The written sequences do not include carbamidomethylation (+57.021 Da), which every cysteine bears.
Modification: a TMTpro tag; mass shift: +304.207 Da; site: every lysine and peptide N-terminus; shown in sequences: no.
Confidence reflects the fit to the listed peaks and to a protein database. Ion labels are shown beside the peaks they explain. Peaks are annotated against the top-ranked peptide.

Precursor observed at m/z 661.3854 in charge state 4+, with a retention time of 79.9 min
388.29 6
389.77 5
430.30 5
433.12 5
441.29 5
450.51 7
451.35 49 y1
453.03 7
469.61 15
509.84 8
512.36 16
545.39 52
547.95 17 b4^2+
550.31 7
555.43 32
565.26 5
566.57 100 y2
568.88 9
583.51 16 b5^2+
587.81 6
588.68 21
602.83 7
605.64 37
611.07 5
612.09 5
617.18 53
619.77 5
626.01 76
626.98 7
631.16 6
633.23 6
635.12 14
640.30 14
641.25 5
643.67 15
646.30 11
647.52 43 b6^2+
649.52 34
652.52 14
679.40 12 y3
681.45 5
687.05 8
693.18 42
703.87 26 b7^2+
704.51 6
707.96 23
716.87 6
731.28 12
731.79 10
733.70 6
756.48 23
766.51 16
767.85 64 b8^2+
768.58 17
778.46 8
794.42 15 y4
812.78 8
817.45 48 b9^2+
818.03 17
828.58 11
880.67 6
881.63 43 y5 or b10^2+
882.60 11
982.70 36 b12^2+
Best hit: EKDLAQLQVQSDLDK - very high
Modifications: only the fixed ones
Chemical formula: C97[13C]21H199N23[15N]6O37
Calculated monoisotopic mass: 2641.5108 Da
Mass error: +0.6 ppm
Share of listed intensity explained: 38%
Bonds covered: 10 of 14
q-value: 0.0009
Residues the ladder does not order: E1-L4, Q10-S11

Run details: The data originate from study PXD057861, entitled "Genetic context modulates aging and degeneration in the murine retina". The sample is from Mus musculus. Sample details: material: retina; mixed conditions: nine mouse strains at 4, 12 and 18 months, both sexes, plus pooled carrier channel. For digestion, trypsin was used. Mass spectrometer: Orbitrap Eclipse. Fragmentation method: CID. MS2 resolution: low (0.5 m/z tolerance).